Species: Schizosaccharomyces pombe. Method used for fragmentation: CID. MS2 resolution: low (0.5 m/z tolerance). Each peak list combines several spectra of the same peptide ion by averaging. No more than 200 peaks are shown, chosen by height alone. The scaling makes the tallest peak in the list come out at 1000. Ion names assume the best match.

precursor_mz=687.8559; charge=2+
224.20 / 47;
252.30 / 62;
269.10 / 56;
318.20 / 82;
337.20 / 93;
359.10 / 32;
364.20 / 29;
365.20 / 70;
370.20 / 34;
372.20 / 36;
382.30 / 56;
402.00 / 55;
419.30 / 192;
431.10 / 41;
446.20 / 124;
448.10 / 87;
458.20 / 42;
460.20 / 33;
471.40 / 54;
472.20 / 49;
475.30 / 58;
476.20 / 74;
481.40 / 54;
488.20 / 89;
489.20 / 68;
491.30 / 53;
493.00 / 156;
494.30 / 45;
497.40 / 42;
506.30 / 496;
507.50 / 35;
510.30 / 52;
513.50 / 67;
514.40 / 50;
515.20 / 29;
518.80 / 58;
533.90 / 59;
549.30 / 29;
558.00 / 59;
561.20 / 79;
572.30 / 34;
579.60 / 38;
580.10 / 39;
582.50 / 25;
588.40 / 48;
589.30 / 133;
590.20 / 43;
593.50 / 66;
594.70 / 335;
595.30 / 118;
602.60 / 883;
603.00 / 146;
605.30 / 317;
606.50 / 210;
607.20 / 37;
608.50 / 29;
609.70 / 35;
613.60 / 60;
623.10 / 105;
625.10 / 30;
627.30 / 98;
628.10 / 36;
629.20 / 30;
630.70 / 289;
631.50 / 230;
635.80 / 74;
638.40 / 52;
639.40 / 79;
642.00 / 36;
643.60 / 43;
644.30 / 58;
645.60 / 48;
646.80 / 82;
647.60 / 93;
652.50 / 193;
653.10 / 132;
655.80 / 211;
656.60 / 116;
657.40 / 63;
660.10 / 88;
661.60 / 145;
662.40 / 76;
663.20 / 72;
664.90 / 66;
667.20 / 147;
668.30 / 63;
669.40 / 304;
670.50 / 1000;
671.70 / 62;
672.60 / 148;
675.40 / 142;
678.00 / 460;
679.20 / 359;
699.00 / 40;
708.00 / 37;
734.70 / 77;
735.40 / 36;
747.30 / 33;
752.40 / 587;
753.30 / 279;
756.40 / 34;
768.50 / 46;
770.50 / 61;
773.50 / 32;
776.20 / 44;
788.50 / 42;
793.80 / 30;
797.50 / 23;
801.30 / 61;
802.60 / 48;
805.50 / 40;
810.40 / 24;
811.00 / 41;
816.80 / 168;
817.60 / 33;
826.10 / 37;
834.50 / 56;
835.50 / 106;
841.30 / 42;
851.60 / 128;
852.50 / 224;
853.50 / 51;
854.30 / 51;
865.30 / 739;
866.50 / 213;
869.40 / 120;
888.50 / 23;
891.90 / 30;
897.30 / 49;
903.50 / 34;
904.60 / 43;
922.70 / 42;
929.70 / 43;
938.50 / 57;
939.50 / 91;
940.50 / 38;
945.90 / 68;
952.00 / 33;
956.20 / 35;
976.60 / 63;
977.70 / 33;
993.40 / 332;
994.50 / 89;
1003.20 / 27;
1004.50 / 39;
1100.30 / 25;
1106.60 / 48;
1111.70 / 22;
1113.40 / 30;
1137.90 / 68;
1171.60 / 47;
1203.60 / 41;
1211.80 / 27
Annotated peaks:
mz,ion
318.20,y3 +NGK
419.30,y4 +T
506.30,y5 +S
605.30,y6 +V
752.40,y7 +M[Oxidation]
865.30,y8 +I
993.40,y9 +Q
1106.60,y10 +L
1203.60,y11 +P
602.60,y11 2+
269.10,b3 +NGP
382.30,b4 +L
510.30,b5 +Q
770.50,b7 +IM[Oxidation]
869.40,b8 +V
1171.60,b11 +STN
364.20,b4-H2O
365.20,b4-NH3
851.60,b8-H2O
852.50,b8-NH3
938.50,b9-H2O
939.50,b9-NH3
488.20,y5-H2O or y9-H2O 2+
753.30,y7 M+1
853.50,b8-NH3 M+1
940.50,b9-NH3 M+1
994.50,y9 M+1
Ranked matches: {"NGPLQIM[Oxidation]VSTNGK": "confident"}
PTMs: oxidation on M7
Chemical formula: C57H99N17O20S
Share of listed intensity explained: 33%
Backbone bonds with an ion: 10 of 12
Protein: Siroheme biosynthesis protein met8 (met8, O14172)
Protein positions: 132-144
Residues the ladder does not order: N1-G2, G12-K13